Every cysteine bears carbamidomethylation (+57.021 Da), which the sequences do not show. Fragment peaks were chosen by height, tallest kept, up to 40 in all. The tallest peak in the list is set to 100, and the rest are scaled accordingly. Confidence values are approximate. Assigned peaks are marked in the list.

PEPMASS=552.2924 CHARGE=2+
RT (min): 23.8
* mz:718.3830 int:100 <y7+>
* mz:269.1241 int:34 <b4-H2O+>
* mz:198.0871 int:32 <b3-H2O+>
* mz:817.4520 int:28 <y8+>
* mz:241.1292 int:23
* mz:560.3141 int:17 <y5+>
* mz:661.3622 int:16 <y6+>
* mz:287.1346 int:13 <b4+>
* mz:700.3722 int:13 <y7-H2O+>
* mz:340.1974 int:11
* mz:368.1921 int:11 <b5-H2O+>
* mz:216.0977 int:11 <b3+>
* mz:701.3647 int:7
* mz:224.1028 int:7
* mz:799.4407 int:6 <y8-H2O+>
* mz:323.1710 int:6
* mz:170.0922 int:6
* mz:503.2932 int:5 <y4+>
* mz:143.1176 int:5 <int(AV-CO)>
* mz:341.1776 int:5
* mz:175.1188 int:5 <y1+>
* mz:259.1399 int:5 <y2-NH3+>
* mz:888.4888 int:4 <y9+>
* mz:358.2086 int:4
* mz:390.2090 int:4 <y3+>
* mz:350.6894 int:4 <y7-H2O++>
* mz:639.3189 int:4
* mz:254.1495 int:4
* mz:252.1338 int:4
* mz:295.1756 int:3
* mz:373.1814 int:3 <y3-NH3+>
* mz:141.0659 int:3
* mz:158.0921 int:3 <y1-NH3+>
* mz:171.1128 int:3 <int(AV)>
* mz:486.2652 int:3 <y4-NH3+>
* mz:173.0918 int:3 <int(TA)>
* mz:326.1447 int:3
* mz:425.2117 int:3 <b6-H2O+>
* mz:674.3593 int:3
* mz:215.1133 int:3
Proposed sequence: GGTAVGTGLNTR (0.99)
Mods: none; Formula: C44H78N16O17; Error: -2.6 ppm; Backbone bonds with an ion: 8 of 11; From protein: Fumarate hydratase, mitochondrial (FH, P07954); Stretches of unproven order: G1-T3, N10-T11

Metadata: Material from Homo sapiens was analysed. Dissociation method: HCD.